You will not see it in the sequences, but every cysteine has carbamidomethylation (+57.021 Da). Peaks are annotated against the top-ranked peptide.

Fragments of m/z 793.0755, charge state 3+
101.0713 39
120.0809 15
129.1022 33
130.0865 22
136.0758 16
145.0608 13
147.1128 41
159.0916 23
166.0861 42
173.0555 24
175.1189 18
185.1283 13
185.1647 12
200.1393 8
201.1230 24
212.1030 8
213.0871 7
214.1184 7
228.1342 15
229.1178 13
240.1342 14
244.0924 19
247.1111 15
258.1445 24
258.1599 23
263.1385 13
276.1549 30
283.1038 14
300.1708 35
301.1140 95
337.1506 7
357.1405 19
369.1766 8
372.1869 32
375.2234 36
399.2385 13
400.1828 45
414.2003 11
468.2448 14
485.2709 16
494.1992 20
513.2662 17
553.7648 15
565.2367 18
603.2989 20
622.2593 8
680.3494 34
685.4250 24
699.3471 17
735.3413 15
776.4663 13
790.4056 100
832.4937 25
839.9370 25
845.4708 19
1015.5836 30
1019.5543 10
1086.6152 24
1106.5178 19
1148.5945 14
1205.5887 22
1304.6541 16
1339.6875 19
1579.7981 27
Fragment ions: 101.07 -> immonium Q | 129.10 -> y1-H2O | 130.09 -> y1-NH3 | 145.06 -> a2 | 147.11 -> y1 | 159.09 -> immonium W | 173.06 -> b2 | 185.13 -> internal IA | 200.14 -> internal QV-CO | 201.12 -> internal VE-CO | 228.13 -> internal QV | 229.12 -> internal VE | 244.09 -> internal DQ | 258.14 -> y2-H2O | 276.15 -> y2 | 283.10 -> b3-H2O | 300.17 -> internal LW | 301.11 -> b3 | 357.14 -> internal PGSD | 372.19 -> a4 | 375.22 -> y3 | 399.24 -> internal VLW | 400.18 -> b4 | 485.27 -> a5 | 494.20 -> internal PGSDH | 513.27 -> b5 | 565.24 -> internal PGSDHA | 699.35 -> b6 | 790.41 -> y16 2+ | 839.94 -> y17 2+ | 845.47 -> y8 | 1015.58 -> y10 | 1086.62 -> y11 | 1579.80 -> y16
Best hit: GDQVLWVPGSDHAGIATQAVVEK (99%)
Chemical formula: C105H165N29O34
Mass error: -1.1 ppm
Backbone bonds with an ion: 12 of 22
Protein: Valine--tRNA ligase, mitochondrial (VARS2, Q5ST30)
Species: Homo sapiens
Measured neutral mass: 2376.205 Da
Order not fixed by the main ion series: G1-D2, P8-H12, G14-I15, A16-V20

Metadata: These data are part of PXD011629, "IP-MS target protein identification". Antibody cross-linked to CNBr-activated Sepharose 4B, pull-down from membrane or nuclear extracts; target band excised from Coomassie-stained SDS-PAGE, in-gel digested; LC-MS/MS on Q Exactive or LTQ Orbitrap Velos. Sample conditions: material: SDS-PAGE gel band of immunoprecipitate; treatment: immunoprecipitation with monoclonal antibody; extract: antibody pull-down, in-gel digest. Digest: trypsin. Frag. method: HCD.